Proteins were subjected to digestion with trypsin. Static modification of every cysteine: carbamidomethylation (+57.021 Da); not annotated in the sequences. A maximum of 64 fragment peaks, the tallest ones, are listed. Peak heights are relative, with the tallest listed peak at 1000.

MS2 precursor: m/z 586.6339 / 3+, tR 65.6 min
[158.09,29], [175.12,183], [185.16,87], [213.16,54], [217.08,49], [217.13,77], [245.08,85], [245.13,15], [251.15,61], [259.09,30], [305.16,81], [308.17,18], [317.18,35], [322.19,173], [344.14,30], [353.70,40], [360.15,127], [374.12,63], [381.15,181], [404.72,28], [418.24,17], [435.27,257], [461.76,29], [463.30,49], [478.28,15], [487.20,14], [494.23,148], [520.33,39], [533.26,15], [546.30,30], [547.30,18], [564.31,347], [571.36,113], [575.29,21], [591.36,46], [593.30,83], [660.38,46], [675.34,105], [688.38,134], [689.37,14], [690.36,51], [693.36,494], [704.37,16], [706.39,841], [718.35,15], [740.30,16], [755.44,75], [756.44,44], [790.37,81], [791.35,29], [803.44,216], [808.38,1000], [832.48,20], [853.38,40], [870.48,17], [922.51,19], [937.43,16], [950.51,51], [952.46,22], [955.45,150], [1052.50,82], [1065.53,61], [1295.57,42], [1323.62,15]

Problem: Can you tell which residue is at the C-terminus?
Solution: That is arginine (R).

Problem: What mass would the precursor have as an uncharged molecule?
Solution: First m/z − 1.00728, then × 3: 1756.880 Da.

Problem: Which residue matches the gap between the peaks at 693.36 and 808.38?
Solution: That is a gap of 115.02, so it matches aspartate (D) (residue mass 115.03).

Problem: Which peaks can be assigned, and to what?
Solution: 808.38 -> y6; 706.39 -> b7; 693.36 -> y5; 564.31 -> y4; 435.27 -> y3; 803.44 -> b8; 175.12 -> y1; 381.15 -> HGAD internal; 322.19 -> y2; 955.45 -> y7; 688.38 -> b7-H2O; 360.15 -> DPF internal; 675.34 -> y5-H2O; 185.16 -> a2; 245.08 -> DE internal; 1052.50 -> y8; 790.37 -> y6-H2O; 305.16 -> y2-NH3; 217.13 -> PF-CO internal; 374.12 -> DEE internal; 1065.53 -> b10; 251.15 -> LH internal; 213.16 -> b2; 950.51 -> b9; 463.30 -> b4; 217.08 -> DE-CO internal; 591.36 -> b6; 353.70 -> b7²⁺; 520.33 -> b5; 259.09 -> EE internal; 546.30 -> y4-H2O; 158.09 -> y1-NH3; 791.35 -> y6-NH3; 922.51 -> a9; 308.17 -> LHG internal; 418.24 -> y3-NH3; 937.43 -> y7-H2O; 245.13 -> PF internal; 533.26 -> b10²⁺; 1323.62 -> b12; 487.20 -> DEEI internal

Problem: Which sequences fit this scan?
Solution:
  IVLHGADPFDEEIFR (confidence 0.99)

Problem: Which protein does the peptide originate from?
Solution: Fructose-bisphosphate aldolase (SMACR_07347, A0A8S8ZM75), residues 214 to 228.

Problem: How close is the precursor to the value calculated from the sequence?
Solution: theoretical_mz=586.6334; error=+0.8 ppm.